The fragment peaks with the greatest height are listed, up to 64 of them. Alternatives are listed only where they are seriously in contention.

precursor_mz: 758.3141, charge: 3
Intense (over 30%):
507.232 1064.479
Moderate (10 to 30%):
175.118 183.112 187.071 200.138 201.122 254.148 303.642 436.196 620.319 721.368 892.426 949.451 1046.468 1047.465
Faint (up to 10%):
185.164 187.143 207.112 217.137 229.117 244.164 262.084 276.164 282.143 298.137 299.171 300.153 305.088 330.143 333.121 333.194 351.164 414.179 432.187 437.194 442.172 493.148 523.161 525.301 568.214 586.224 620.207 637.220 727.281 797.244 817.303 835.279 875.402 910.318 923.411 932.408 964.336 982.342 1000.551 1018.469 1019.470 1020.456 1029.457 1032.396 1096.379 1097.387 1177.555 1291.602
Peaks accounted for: 1064.479 = y10; 507.232 = y4; 949.451 = y9; 620.319 = y5; 721.368 = y6; 187.071 = b2; 892.426 = y8; 1047.465 = y10-H2O M+1; 436.196 = y3; 175.118 = y1; 1046.468 = y10-H2O; 201.122 = int IN[+0.9840]-CO; 262.084 = int M[+15.9949]N; 300.153 = b3; 276.164 = y2; 282.143 = b3-H2O; 1177.555 = y11; 333.121 = int AM[+15.9949]N; 982.342 = b9; 586.224 = b6-H2O; 1291.602 = y12; 305.088 = int C[+57.0215]GS; 817.303 = b8-H2O; 1097.387 = b10 M+1; 875.402 = y8-NH3; 229.117 = int IN[+0.9840]; 1096.379 = b10; 493.148 = int C[+57.0215]AM[+15.9949]N; 964.336 = b9-H2O; 442.172 = b4-H2O; 932.408 = y9-NH3
Hits:
  EGIC[+57.0215]GSC[+57.0215]AM[+15.9949]NIN[+0.9840]GGNTLAC[+57.0215]TR, probability 99%
Elemental formula: C86H145N29O35S4; Monoisotopic mass: 2271.9341 Da; Mass error: -6.0 ppm; Intensity explained: 67%; Bonds covered: 13 of 20; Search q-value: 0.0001; Species: Homo sapiens; Precursor neutral mass: 2271.920 Da; Order not shown by the fragments: E1-G2, C4-M9, G14-N15

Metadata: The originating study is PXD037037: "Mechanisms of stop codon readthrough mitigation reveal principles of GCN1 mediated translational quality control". Organisms in this study: Caenorhabditis elegans and Homo sapiens. Digestion: trypsin. Spectra were recorded on Q Exactive HF using HCD fragmentation.